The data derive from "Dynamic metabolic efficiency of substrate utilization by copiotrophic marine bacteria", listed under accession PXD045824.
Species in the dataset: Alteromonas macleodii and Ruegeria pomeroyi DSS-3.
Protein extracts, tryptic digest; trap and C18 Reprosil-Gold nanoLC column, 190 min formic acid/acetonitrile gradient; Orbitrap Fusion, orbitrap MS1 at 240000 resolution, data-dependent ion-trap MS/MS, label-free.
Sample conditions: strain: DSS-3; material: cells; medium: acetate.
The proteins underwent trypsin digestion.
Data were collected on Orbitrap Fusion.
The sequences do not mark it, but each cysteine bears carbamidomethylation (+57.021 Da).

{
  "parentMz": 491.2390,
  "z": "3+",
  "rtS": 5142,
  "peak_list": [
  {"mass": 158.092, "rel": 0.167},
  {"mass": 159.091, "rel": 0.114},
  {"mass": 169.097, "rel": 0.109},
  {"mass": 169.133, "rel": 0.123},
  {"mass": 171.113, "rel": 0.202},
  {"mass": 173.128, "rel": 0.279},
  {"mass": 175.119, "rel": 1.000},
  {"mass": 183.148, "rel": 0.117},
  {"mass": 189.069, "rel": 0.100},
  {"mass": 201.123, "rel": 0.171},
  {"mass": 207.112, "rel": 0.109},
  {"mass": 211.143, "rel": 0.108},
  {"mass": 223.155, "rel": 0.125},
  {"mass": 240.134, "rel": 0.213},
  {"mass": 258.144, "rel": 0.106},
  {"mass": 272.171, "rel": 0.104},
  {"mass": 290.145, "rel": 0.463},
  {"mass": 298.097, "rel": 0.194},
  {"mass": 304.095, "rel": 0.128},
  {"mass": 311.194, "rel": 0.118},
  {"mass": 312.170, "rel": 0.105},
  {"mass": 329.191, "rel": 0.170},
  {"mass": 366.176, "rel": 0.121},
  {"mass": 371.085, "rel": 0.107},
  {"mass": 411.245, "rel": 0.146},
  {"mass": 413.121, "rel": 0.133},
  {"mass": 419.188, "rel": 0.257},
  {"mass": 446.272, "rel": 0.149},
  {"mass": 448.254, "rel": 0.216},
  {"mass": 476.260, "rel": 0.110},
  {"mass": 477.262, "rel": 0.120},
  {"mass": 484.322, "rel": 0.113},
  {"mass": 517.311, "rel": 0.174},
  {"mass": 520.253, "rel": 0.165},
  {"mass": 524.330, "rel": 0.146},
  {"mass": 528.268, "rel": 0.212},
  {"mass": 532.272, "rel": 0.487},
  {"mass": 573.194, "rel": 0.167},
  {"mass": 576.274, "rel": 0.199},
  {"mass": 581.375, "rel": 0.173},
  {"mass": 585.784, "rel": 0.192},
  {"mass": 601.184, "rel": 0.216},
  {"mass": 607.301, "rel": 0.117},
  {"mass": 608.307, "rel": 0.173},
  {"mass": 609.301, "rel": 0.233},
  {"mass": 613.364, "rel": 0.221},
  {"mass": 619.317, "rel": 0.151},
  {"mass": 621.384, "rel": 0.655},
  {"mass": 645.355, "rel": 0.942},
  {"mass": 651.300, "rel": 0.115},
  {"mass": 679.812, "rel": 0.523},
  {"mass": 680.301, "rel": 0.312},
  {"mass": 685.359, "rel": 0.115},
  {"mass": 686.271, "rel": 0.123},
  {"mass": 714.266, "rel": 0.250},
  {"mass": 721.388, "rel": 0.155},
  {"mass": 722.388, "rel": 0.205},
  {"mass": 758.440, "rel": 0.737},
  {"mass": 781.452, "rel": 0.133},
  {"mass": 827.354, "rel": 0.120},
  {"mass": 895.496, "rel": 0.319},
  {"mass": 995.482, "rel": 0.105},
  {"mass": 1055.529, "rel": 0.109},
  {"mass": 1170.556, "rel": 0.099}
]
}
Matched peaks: y1+ +R = 175.119 | y2+ +D = 290.145 | y3+ +E = 419.188 | y4+ +L = 532.272 | y5+ +L = 645.355 | y6+ +I = 758.440 | y7+ +H = 895.496 | y7++ = 448.254 | y8+ +C = 1055.529 | y8++ = 528.268 | y9+ +D = 1170.556 | y9++ = 585.784 | y10++ +M = 651.300 | y11++ +G = 679.812 | b2+ +LG = 171.113 | b6+ = 714.266 | b7+ +I = 827.354 | y1-NH3+ = 158.092 | a6+ = 686.271 | GM internal = 189.069 | CH internal = 298.097 | GMD internal = 304.095 | DCH internal = 413.121
Candidate: LGMDCHILLEDR
Chance of being right: 99%
Chemical formula: C61H102N18O20S2 | Precursor error: -0.5 ppm | Explained intensity: 51% | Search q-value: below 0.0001 | Protein match: L-cysteate sulfo-lyase (cuyA, Q5LL69) | Position in protein: 89-100 | Organism: Ruegeria pomeroyi | Precursor neutral mass: 1470.695 Da | Order taken from the database: none